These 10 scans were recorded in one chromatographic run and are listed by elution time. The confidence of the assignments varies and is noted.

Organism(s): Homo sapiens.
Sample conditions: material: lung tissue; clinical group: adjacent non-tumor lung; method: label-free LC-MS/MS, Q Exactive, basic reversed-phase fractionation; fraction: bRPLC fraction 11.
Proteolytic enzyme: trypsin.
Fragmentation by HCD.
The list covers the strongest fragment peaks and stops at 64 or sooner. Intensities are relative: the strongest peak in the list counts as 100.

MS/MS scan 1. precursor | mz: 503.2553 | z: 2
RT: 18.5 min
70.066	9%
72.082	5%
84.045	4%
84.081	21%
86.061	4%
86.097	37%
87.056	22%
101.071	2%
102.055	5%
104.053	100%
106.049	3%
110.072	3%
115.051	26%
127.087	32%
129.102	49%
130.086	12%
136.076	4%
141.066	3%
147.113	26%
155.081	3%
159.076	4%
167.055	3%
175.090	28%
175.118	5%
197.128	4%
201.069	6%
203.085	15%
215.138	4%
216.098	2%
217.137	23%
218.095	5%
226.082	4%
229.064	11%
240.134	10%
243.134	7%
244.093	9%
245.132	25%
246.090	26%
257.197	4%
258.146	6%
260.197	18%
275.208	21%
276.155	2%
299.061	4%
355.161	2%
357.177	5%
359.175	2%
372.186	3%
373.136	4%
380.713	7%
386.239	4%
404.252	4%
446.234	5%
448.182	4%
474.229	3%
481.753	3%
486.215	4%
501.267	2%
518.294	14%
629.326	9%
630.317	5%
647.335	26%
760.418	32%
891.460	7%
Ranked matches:
#1 [Carbamyl]-AMLENEKK [near certain, 99%]
Intensity explained: 75%
Stretches of unproven order: none
Fragment annotation:
- imm(E-H2O), 84.05
- imm(K-NH3), 84.08
- imm(L/I), 86.10
- a1, 87.06
- imm(E), 102.06
- imm(M), 104.05
- b1, 115.05
- y1-H2O, 129.10
- y1-NH3, 130.09
- y1, 147.11
- int LE-CO, 215.14
- int EN-CO, 216.10
- int ML-CO, 217.14
- a2, 218.10
- int EN-H2O, 226.08
- int EK-H2O, 240.13
- int LE, 243.13
- int EN, 244.09
- int ML, 245.13
- b2, 246.09
- y2-H2O, 257.20
- int EK, 258.15
- y2, 275.21
- int LEN, 357.18
- b3, 359.18
- int NEK, 372.19
- int ENE, 373.14
- y6^2, 380.71
- y3-H2O, 386.24
- y3, 404.25
- y7^2, 446.23
- y4-NH3, 501.27
- y4, 518.29
- y5-H2O, 629.33
- y5, 647.34
- y6, 760.42
- y7, 891.46

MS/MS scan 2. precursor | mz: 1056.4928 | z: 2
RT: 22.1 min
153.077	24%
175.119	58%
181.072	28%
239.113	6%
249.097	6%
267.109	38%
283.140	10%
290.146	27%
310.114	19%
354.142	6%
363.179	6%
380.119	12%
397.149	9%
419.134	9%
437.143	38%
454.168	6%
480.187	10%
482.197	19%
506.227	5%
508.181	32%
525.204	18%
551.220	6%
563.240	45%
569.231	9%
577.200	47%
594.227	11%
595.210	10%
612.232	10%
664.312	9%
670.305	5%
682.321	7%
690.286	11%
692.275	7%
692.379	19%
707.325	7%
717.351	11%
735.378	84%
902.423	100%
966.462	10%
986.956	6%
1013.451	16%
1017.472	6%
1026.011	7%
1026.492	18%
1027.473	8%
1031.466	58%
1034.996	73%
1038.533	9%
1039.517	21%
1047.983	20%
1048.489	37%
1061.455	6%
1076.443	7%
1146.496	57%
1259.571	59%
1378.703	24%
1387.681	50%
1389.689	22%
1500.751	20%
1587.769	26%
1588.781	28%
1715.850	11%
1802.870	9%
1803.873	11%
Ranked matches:
#1 [Carbamyl]-HESGASIKIDEPLEGSEDR [near certain, 99%]
Intensity explained: 56%
Stretches of unproven order: P12-L13, S16-E17
Fragment annotation:
- a1, 153.08
- y1, 175.12
- b1, 181.07
- y2, 290.15
- b2, 310.11
- b3, 397.15
- b4, 454.17
- y4, 506.23
- b5, 525.20
- y5, 563.24
- b6-H2O, 594.23
- b6, 612.23
- y6, 692.28
- y8, 902.42
- y18^2, 966.46
- y9-H2O, 1013.45
- y9, 1031.47
- parent-NH3^2, 1047.98
- parent-NH3^2+i, 1048.49
- y10, 1146.50
- y11, 1259.57
- y12, 1387.68
- y13, 1500.75
- y14, 1587.77
- b15-H2O, 1588.78
- y16, 1715.85
- y17, 1802.87
- y17+i, 1803.87

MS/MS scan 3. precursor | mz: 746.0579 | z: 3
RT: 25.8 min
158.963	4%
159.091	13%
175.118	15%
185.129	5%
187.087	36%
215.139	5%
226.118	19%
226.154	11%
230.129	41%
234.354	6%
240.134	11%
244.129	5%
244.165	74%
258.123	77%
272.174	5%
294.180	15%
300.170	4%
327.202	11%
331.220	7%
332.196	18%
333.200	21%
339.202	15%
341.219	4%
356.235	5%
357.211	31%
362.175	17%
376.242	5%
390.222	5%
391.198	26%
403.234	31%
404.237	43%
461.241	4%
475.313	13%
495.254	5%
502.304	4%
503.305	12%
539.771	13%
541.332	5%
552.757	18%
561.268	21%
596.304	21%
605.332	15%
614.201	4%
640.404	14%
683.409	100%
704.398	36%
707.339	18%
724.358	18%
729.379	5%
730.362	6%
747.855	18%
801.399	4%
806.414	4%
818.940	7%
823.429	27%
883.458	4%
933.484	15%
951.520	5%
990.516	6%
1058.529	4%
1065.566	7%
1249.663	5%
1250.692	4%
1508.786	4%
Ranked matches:
#1 AWLTEKEEALNKVQTSNFK [near certain, 99%]
Intensity explained: 28%
Stretches of unproven order: A1-W2, T4-L10, S16-N17, F18-K19
Fragment annotation:
- imm(W), 159.09
- a2, 230.13
- b2, 258.12
- y2, 294.18
- y3-NH3, 391.20
- y4, 495.25
- y5, 596.30
- y6-NH3, 707.34
- y6, 724.36
- y7, 823.43
- y16^2, 933.48
- y8, 951.52
- y9, 1065.57

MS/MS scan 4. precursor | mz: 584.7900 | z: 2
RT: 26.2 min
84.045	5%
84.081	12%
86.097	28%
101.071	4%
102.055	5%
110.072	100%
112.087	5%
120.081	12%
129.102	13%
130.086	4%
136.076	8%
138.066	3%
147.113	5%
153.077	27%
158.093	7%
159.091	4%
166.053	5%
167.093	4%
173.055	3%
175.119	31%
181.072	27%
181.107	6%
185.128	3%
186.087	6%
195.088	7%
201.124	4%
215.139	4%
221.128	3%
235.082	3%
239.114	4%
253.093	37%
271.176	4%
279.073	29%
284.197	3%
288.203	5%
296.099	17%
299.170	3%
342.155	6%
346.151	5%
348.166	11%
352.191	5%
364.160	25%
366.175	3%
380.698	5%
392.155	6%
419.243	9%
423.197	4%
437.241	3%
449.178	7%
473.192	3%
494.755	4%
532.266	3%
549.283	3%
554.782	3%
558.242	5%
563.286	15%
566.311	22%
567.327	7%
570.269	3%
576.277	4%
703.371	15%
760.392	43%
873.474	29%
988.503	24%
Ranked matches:
#1 [Carbamyl]-HDLGHFMLR [near certain, 99%]
Intensity explained: 62%
Stretches of unproven order: none
Fragment annotation:
- imm(L/I), 86.10
- imm(H), 110.07
- imm(R-NH3), 112.09
- imm(F), 120.08
- a1, 153.08
- y1-NH3, 158.09
- int GH-CO, 167.09
- y1, 175.12
- b1, 181.07
- int GH, 195.09
- y2-NH3, 271.18
- y2, 288.20
- b2, 296.10
- int GHF, 342.16
- y5^2, 352.19
- y6^2, 380.70
- y3, 419.24
- int DLGH, 423.20
- y7^2, 437.24
- y8^2, 494.76
- y4-NH3, 549.28
- y4, 566.31
- parent-NH3^2, 576.28
- y5, 703.37
- y6, 760.39
- y7, 873.47
- y8, 988.50

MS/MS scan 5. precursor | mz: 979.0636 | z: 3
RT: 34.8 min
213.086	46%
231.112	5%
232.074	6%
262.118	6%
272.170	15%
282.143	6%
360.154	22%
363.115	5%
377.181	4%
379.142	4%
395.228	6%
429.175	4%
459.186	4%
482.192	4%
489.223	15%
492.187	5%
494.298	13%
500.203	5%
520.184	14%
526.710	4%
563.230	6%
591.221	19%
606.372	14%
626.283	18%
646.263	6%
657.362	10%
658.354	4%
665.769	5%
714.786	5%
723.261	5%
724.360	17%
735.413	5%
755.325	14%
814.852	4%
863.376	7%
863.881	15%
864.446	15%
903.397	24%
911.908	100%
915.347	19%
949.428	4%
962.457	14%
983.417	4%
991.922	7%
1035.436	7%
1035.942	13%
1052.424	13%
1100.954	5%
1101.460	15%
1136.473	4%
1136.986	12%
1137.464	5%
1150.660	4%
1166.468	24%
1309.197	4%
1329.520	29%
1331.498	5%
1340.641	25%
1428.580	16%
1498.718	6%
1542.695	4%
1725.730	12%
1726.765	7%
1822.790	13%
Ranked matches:
#1 [Carbamyl]-TPDFC[Carbamidomethyl]AMSC[Carbamidomethyl]PPSLVYNHC[Carbamidomethyl]EHGC[Carbamidomethyl]PR [near certain, 99%]
Intensity explained: 68%
Stretches of unproven order: T1-C5, S12-L13, G21-C22, P23-R24
Fragment annotation:
- int PD, 213.09
- int C[Carbamidomethyl]A, 232.07
- y2, 272.17
- int PPS, 282.14
- int PDF, 360.15
- int C[Carbamidomethyl]AM, 363.12
- int VYN, 377.18
- int FC[Carbamidomethyl]A, 379.14
- int PPSL, 395.23
- y4, 489.22
- int PPSLV, 494.30
- int PDFC[Carbamidomethyl], 520.18
- y8^2, 526.71
- int PDFC[Carbamidomethyl]A, 591.22
- y5, 626.28
- y11^2, 714.79
- y6, 755.33
- y13^2, 814.85
- y14^2, 863.38
- y15-NH3^2, 903.40
- y15^2, 911.91
- y7, 915.35
- y16-NH3^2, 983.42
- y16^2, 991.92
- y17^2, 1035.44
- y17^2+i, 1035.94
- y8, 1052.42
- y18^2, 1100.95
- y19^2, 1136.47
- y9, 1166.47
- y10, 1329.52
- y11, 1428.58
- y14, 1725.73
- y15, 1822.79

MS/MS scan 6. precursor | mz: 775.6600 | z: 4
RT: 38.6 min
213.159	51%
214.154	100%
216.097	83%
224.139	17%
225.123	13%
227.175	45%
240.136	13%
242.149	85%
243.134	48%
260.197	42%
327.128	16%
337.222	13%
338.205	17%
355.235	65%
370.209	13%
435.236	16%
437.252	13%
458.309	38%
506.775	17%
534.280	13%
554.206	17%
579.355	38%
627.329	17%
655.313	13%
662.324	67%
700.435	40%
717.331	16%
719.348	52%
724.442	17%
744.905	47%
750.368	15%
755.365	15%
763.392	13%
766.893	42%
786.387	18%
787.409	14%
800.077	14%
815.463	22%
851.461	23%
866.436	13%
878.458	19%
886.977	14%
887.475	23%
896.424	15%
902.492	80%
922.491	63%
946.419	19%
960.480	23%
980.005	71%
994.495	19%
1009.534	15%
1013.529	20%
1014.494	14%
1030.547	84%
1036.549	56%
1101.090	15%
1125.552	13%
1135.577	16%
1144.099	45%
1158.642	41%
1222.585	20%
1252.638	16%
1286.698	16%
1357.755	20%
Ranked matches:
#1 QLLLESQ[Deamidated]SQLDAAKSEAQKQSDELALVR [toss-up, 55%]
#2 QLLLESQSQLDAAKSEAQKQSDELALVR as its M+1 isotope [long shot, 30%]
#3 QLLLESQSQ[Deamidated]LDAAKSEAQKQSDELALVR [long shot, 10%]
Fragment annotation under the best match:
- int LV, 213.16
- a2, 214.15
- int SQ, 216.10
- b2-H2O, 224.14
- b2-NH3, 225.12
- int LL, 227.18
- b2, 242.15
- int LE, 243.13
- b3-H2O, 337.22
- b3-NH3, 338.21
- b3, 355.24
- y4, 458.31
- y9-H2O^2, 506.78
- b5-H2O, 579.36
- y6, 700.44
- y14^2, 787.41
- y7, 815.46
- y15^2, 851.46
- y16-NH3^2, 878.46
- y16^2, 886.98
- y16^2+i, 887.48
- y8, 902.49
- y17^2, 922.49
- y18^2, 980.01
- y9-NH3, 1013.53
- y9, 1030.55
- y19^2, 1036.55
- y21-NH3^2, 1135.58
- y21^2, 1144.10
- y10, 1158.64
- y11, 1286.70
- y12, 1357.76

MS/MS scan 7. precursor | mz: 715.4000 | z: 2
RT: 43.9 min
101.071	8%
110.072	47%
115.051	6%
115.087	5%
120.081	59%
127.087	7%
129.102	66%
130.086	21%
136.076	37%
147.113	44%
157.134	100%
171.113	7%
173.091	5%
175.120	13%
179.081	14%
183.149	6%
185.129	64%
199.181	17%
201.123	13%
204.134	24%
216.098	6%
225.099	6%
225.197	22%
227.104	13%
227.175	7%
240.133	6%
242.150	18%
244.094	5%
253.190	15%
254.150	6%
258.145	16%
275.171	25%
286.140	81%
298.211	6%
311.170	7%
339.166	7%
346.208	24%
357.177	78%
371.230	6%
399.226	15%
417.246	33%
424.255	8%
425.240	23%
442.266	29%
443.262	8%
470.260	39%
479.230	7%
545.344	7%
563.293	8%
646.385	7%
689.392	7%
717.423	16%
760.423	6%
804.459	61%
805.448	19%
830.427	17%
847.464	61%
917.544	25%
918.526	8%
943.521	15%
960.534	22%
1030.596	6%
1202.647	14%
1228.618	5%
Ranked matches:
#1 ALGDLISATK[Carbamyl]AAAGK [very likely, 90%]
Intensity explained: 59%
Stretches of unproven order: A1-L2, T9-K10
Fragment annotation:
- y1-H2O, 129.10
- y1-NH3, 130.09
- y1, 147.11
- a2, 157.13
- int LG, 171.11
- int AT, 173.09
- b2, 185.13
- int LI-CO, 199.18
- int IS, 201.12
- y2, 204.13
- int LI, 227.18
- b3, 242.15
- y3-NH3, 258.15
- y3, 275.17
- int LGD, 286.14
- b4-H2O, 339.17
- y4, 346.21
- b4, 357.18
- int LGDL, 399.23
- y5, 417.25
- a5, 442.27
- b5, 470.26
- y7, 689.39
- y8, 760.42
- y9, 847.46
- y10-NH3, 943.52

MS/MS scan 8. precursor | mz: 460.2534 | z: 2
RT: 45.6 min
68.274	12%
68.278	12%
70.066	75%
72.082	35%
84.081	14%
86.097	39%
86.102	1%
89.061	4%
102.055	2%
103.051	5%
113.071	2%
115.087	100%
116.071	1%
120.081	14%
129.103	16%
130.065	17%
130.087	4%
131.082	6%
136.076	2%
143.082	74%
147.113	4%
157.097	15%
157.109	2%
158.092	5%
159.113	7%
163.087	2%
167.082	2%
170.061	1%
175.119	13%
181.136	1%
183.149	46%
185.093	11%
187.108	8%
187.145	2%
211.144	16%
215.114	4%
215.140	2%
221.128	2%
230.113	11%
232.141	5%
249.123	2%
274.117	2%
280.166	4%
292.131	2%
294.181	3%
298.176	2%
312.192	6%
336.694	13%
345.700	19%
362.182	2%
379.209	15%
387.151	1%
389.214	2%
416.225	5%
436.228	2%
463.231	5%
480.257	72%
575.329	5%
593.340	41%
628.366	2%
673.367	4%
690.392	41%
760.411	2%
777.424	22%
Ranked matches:
#1 [Carbamyl]-VSPLTFGR [near certain, 99%]
Intensity explained: 84%
Stretches of unproven order: none
Fragment annotation:
- imm(P), 70.07
- imm(V), 72.08
- imm(L/I), 86.10
- a1, 115.09
- imm(F), 120.08
- b1, 143.08
- int SP-CO, 157.10
- y1-H2O, 157.11
- y1-NH3, 158.09
- int SP-H2O, 167.08
- y1, 175.12
- int PL-CO, 183.15
- int SP, 185.09
- int LT-CO, 187.15
- int PL, 211.14
- y2-NH3, 215.11
- int LT, 215.14
- int TF-CO, 221.13
- b2, 230.11
- y2, 232.14
- int TF, 249.12
- int SPL-H2O, 280.17
- int PLT-H2O, 294.18
- int SPL, 298.18
- int PLT, 312.19
- y6-H2O^2, 336.69
- y6^2, 345.70
- y3-NH3, 362.18
- y3, 379.21
- y7^2, 389.21
- y4-NH3, 463.23
- y4, 480.26
- y5-H2O, 575.33
- y5, 593.34
- y6-NH3, 673.37
- y6, 690.39
- y7, 777.42

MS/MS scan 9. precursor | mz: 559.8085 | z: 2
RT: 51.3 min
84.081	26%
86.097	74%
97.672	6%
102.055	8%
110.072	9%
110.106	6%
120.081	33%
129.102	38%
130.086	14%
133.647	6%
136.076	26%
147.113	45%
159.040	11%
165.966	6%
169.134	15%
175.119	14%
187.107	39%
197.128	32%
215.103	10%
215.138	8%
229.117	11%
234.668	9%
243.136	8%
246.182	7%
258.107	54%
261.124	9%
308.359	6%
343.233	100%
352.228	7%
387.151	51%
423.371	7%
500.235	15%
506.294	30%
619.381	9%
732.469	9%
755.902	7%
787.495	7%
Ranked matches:
#1 [Carbamyl]-DVELLYPVK [near certain, 99%]
Intensity explained: 78%
Stretches of unproven order: none
Fragment annotation:
- imm(K-NH3), 84.08
- imm(L/I), 86.10
- imm(E), 102.06
- y1-H2O, 129.10
- y1-NH3, 130.09
- imm(Y), 136.08
- y1, 147.11
- b1, 159.04
- int PV-CO, 169.13
- int PV, 197.13
- int EL-CO, 215.14
- int VE, 229.12
- int EL, 243.14
- y2, 246.18
- b2, 258.11
- int YP, 261.12
- y3, 343.23
- b3, 387.15
- b4, 500.24
- y4, 506.29
- y5, 619.38
- y6, 732.47

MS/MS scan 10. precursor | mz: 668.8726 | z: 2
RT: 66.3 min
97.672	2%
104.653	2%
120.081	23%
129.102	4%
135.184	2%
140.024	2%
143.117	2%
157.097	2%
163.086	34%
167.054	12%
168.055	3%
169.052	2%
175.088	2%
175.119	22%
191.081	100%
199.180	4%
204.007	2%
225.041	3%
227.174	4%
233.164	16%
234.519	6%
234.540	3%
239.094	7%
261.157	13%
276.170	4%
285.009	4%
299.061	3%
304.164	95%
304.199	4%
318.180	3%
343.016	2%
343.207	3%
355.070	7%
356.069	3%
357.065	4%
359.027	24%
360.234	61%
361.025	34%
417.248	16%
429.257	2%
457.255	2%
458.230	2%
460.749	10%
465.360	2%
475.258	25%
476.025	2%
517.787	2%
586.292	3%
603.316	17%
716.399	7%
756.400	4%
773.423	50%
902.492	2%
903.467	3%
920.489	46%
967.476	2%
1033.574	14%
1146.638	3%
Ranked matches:
#1 [Carbamyl]-FLLFGIQDGKR [near certain, 99%]
Intensity explained: 79%
Stretches of unproven order: G9-K10
Fragment annotation:
- imm(F), 120.08
- a1, 163.09
- y1, 175.12
- b1, 191.08
- int LL-CO, 199.18
- int LL, 227.17
- int LF-CO, 233.16
- int LF, 261.16
- a2, 276.17
- b2, 304.16
- int LFG, 318.18
- y3-NH3, 343.21
- y3, 360.23
- b3, 417.25
- y4-NH3, 458.23
- y8^2, 460.75
- y4, 475.26
- y5-NH3, 586.29
- y5, 603.32
- y6, 716.40
- y7-NH3, 756.40
- y7, 773.42
- y8-NH3, 903.47
- y8, 920.49
- y9, 1033.57